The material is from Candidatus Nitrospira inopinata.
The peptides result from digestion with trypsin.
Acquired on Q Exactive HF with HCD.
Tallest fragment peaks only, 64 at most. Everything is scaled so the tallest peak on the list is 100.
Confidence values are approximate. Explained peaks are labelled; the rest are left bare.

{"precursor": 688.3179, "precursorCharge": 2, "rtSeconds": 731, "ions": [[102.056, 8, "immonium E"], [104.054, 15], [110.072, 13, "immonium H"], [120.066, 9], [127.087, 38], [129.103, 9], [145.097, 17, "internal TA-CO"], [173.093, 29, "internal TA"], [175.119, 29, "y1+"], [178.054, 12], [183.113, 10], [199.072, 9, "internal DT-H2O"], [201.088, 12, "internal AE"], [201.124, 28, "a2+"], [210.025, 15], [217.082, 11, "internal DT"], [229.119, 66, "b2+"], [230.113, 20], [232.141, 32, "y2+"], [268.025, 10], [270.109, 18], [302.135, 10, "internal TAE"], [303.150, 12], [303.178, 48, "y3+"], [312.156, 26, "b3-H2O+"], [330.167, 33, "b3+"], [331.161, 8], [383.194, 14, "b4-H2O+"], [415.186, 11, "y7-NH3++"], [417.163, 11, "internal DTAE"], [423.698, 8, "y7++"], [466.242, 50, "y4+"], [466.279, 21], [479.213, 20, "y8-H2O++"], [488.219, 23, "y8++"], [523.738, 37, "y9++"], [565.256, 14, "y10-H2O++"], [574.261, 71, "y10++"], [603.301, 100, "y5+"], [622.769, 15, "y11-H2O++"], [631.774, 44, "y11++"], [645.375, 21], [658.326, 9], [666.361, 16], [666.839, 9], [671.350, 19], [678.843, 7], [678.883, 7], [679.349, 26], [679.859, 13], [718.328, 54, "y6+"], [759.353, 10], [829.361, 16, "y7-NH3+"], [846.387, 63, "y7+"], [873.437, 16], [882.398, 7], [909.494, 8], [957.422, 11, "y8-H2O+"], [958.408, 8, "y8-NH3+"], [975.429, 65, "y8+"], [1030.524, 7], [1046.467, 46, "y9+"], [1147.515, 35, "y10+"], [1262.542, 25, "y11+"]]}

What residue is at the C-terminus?
Arginine, i.e. R.

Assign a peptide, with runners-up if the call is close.
IDTAEQDHYAGR (firm)

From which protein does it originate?
Uncharacterized protein (NITINOP_0868, A0A0S4KN20), residues 29 to 40.

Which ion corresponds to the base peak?
You are looking at y5+ at m/z 603.301, which corresponds to the last 5 residues (HYAGR), charge 1+.

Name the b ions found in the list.
b2 and b3.